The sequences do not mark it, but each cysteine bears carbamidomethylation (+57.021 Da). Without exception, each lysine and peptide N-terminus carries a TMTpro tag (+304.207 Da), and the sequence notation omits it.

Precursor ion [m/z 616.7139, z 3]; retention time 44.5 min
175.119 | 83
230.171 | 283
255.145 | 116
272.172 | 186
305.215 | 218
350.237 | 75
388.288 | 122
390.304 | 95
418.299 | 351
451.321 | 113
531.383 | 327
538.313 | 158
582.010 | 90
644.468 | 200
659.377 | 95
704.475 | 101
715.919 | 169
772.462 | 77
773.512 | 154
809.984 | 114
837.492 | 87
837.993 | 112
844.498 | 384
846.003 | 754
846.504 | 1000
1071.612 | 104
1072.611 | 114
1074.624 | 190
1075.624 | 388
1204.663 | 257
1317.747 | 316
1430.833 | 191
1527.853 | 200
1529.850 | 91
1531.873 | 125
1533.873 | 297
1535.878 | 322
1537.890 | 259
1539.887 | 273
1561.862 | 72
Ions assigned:
175.119  y1
255.145  y2-NH3
272.172  y2
305.215  whole tag
390.304  a1
418.299  b1
531.383  b2
538.313  y6++
644.468  b3
659.377  y8++
704.475  y3
715.919  y9++
773.512  b4
1075.624  y6
1204.663  y7
1317.747  y8
1430.833  y9
Shortlist:
1) LIIENQEKPR (0.99)
Monoisotopic mass: 1847.1126 Da
Intensity explained: 39%
Bonds covered: 7 of 9
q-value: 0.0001
Source protein: LYR motif-containing protein 4 (Lyrm4, Q8K215)
Residues: 81-90
Species: Mus musculus
Measured neutral mass: 1847.120 Da

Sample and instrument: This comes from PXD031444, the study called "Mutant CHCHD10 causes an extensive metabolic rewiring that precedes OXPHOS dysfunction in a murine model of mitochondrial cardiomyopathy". Sample organism: Mus musculus. The study asks how mutant CHCHD10 drives metabolic rewiring and the mitochondrial integrated stress response in the heart before bioenergetic failure. Heart tissue from CHCHD10 knock-in mutant mice and wild-type controls was profiled by proteomics. Conditions of this sample: material: heart. Proteins were digested with trypsin. The measurements used Orbitrap Fusion Lumos as the mass spectrometer and HCD for fragmentation.